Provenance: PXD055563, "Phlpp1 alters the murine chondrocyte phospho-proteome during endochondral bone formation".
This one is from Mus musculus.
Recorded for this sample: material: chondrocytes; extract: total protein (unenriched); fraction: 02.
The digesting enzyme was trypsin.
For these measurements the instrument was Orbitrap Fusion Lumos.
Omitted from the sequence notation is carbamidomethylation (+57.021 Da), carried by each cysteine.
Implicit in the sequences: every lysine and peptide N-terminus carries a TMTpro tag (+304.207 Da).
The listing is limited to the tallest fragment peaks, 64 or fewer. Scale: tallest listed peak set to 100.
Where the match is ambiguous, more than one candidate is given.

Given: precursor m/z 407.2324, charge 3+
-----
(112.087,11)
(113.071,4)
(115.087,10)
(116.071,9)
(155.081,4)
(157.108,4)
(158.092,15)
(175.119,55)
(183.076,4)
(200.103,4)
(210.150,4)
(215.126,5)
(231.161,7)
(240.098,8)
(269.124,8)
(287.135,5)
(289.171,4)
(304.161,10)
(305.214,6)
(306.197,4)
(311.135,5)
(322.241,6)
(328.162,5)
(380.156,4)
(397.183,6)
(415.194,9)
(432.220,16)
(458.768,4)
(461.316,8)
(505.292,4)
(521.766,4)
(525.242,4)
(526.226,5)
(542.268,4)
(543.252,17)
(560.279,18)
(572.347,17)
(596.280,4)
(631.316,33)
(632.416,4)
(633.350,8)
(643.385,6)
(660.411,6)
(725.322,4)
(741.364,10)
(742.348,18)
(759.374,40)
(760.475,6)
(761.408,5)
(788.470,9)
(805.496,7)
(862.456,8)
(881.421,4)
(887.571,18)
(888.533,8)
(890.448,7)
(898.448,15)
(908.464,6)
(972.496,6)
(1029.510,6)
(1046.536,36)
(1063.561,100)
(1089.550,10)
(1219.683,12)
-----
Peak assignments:
m/z 175.119: y1 +R
m/z 304.161: y2 +E
m/z 432.220: y3 +Q
m/z 560.279: y4 +Q
m/z 631.316: y5 +A
m/z 759.374: y6 +Q
m/z 461.316: b1 +R
m/z 231.161: b1++
m/z 660.411: b3 +QA
m/z 788.470: b4 +Q
m/z 458.768: b5++ +Q
m/z 157.108: y1-H2O
m/z 158.092: y1-NH3
m/z 287.135: y2-NH3
m/z 415.194: y3-NH3
m/z 542.268: y4-H2O
m/z 543.252: y4-NH3
m/z 741.364: y6-H2O
m/z 742.348: y6-NH3
m/z 572.347: b2-NH3
m/z 643.385: b3-NH3
m/z 632.416: a3
m/z 760.475: a4
m/z 1219.683: precursor
m/z 200.103: internal QA
m/z 328.162: internal QAQ
m/z 112.087: imm R-NH3
m/z 305.214: cleaved tag
Top candidate: RQAQQER
Estimated probability: 99%
Other possibilities: -
Molecular formula: C43[13C]7H87N17[15N]2O16 | Calculated mass: 1218.6754 Da | Share of listed intensity explained: 51% | Backbone bonds with an ion: 6 of 6 | Precursor neutral mass: 1218.675 Da